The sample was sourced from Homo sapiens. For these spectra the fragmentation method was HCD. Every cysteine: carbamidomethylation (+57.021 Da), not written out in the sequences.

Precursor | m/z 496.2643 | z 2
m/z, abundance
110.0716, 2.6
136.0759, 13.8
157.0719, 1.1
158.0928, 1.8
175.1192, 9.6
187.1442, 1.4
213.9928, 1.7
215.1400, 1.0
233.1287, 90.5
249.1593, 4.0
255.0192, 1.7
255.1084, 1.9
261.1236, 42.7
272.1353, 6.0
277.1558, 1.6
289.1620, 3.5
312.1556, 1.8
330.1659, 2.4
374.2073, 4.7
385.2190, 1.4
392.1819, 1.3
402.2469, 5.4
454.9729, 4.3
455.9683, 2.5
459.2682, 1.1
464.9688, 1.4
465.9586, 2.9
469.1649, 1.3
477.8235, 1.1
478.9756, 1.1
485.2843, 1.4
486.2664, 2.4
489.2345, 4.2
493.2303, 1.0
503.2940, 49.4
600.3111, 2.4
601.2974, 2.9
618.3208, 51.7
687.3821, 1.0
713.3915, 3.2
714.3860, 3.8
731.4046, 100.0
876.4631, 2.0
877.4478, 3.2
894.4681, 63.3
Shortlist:
1. PYLDTINR	secure
Mods: none
Theoretical neutral mass: 990.5134 Da
Bond coverage: 7 of 7
Source protein: Ubiquitin carboxyl-terminal hydrolase 39 (USP39, Q53GS9)
Residues: 106-113
Organism: Homo sapiens
Neutral mass: 990.514 Da
Stretches of unproven order: none
Explained peaks: 136.0759 (immonium Y), 158.0928 (y1-NH3), 175.1192 (y1), 187.1442 (internal TI-CO), 215.1400 (internal TI), 233.1287 (a2), 249.1593 (internal YL-CO), 261.1236 (b2), 272.1353 (y2-NH3), 277.1558 (internal YL), 289.1620 (y2), 312.1556 (internal LDT-H2O), 330.1659 (internal LDT), 374.2073 (b3), 385.2190 (y3-NH3), 392.1819 (internal YLD), 402.2469 (y3), 485.2843 (y4-H2O), 486.2664 (y4-NH3), 489.2345 (b4), 493.2303 (internal YLDT), 503.2940 (y4), 600.3111 (y5-H2O), 601.2974 (y5-NH3), 618.3208 (y5), 713.3915 (y6-H2O), 731.4046 (y6), 876.4631 (y7-H2O), 877.4478 (y7-NH3), 894.4681 (y7)